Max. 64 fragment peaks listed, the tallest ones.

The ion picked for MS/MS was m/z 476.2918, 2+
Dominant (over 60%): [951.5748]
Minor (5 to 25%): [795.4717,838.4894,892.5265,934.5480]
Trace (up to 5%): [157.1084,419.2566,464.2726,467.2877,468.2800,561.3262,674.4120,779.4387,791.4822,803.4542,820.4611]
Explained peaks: 464.2726 b4-NH3 | 467.2877 parent-H2O++ | 561.3262 b5-NH3 | 674.4120 b6-NH3 | 795.4717 y7 | 803.4542 b7-NH3 | 951.5748 parent
Putative peptide: RPARPLEL
Probability correct: 60%
Alternatives: other (40%)

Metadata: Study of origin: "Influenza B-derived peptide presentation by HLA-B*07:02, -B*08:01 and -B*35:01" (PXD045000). The origin of the sample is Homo sapiens. Cryomilled cell lysis, HLA-I immunoaffinity purification with W6/32, acid elution, RP-HPLC fractionation pooled into 9 pools, iRT peptides spiked; DDA LC-MS/MS on Q Exactive Plus. Sample conditions: strain: C1R.B*07:02; material: B-lymphoblastoid cells; genotype: transfected with HLA-B*07:02; treatment: uninfected; extract: HLA class I peptides immunopurified with W6/32 antibody; fraction: pool 6. These are peptides measured without any protease digest.